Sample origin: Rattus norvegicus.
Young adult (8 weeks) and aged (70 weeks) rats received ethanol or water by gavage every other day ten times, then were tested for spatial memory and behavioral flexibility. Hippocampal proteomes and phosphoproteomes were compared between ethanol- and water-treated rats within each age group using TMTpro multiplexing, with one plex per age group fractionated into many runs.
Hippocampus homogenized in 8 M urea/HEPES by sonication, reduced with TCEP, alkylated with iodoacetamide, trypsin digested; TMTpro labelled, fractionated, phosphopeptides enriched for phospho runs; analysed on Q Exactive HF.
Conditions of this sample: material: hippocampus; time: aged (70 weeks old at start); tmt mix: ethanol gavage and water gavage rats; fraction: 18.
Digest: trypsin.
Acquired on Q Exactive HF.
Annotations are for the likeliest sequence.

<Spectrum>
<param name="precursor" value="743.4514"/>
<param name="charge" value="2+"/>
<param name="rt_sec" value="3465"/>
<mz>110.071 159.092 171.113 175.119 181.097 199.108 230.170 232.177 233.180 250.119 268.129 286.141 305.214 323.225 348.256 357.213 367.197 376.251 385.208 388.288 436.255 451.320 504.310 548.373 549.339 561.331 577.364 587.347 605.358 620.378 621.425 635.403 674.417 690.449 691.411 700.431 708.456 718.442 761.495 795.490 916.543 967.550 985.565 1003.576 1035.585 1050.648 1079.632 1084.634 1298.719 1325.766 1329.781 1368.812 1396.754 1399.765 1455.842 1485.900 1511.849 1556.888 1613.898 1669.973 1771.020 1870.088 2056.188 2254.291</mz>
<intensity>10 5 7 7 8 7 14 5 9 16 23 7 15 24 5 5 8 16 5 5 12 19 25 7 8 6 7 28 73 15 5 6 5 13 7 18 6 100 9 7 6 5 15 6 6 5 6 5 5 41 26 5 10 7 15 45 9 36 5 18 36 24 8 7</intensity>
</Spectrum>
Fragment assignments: 451.320 is y1, 621.425 is y3, 708.456 is y4, 795.490 is y5, 1050.648 is y8, 436.255 is b1, 549.339 is b2, 620.378 is b3, 691.411 is b4, 1035.585 is b8, 690.449 is y4-H2O, 1485.900 is precursor, 305.214 is tag ion
Best match: (+304.21)-MLAASSGIK(+304.21)
Estimated confidence: 90%
Mass error: +0.0 ppm; Intensity explained: 18%; Cleavages seen: 7 of 8; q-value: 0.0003; Source protein: Serine/threonine-protein kinase TBK1 (Tbk1, D4A7D3); Residues: 662-670; Protein's organism: Rattus norvegicus; Residues whose order the peaks leave open: G7-I8